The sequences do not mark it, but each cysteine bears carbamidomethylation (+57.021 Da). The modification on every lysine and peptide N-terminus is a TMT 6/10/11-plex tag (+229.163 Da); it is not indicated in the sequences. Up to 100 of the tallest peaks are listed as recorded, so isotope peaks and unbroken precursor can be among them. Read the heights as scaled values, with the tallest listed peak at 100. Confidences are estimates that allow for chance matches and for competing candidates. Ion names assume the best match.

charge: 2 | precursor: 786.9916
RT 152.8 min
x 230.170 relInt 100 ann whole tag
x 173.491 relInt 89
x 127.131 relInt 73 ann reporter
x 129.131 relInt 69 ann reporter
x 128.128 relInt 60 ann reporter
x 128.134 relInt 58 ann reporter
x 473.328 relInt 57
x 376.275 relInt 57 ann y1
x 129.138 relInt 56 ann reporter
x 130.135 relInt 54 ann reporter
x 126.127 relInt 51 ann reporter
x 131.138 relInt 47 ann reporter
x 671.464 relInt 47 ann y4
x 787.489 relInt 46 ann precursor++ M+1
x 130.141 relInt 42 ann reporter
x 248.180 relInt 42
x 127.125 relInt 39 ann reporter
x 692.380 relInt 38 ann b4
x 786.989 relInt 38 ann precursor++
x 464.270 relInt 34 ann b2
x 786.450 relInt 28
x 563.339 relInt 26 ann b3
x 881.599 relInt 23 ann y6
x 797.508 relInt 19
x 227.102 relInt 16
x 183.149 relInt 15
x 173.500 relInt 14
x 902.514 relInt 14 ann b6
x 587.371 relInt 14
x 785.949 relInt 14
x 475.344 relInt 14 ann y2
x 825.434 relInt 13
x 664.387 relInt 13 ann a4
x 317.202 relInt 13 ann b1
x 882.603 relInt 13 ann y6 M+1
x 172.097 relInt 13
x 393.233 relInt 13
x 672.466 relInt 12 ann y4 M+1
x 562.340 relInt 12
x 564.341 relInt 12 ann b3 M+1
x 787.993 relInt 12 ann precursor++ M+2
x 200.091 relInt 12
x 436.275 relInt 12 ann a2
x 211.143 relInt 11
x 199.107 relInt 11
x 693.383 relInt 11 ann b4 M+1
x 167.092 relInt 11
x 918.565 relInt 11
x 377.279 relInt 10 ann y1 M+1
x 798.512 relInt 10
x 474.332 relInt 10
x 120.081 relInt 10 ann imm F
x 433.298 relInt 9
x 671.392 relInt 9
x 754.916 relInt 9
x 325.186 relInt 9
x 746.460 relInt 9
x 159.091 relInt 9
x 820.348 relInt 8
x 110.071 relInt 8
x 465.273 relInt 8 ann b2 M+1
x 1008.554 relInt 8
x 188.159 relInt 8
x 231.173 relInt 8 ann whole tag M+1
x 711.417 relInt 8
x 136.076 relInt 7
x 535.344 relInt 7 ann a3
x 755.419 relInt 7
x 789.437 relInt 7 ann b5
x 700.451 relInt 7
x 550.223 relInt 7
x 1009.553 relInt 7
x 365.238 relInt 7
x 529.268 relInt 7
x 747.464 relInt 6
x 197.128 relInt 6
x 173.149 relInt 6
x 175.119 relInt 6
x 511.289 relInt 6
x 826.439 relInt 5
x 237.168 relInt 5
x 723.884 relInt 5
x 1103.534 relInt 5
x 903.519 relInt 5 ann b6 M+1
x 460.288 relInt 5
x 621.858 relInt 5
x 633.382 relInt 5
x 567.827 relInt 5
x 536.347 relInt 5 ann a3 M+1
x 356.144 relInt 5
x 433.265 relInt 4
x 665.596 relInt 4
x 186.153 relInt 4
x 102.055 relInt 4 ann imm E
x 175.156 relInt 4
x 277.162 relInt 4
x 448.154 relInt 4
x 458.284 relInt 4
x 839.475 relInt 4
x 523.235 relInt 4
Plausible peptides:
1. SFVEPLPVVK - secure
Modifications: only the fixed ones
Share of listed intensity explained: 63%
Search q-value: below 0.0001

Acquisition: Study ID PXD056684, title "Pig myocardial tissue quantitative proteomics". Origin (species): Sus scrofa domesticus. Sample details: strain: Large White; material: myocardial tissue. Protease used: trypsin. Note that the data were acquired on Orbitrap Fusion with HCD fragmentation.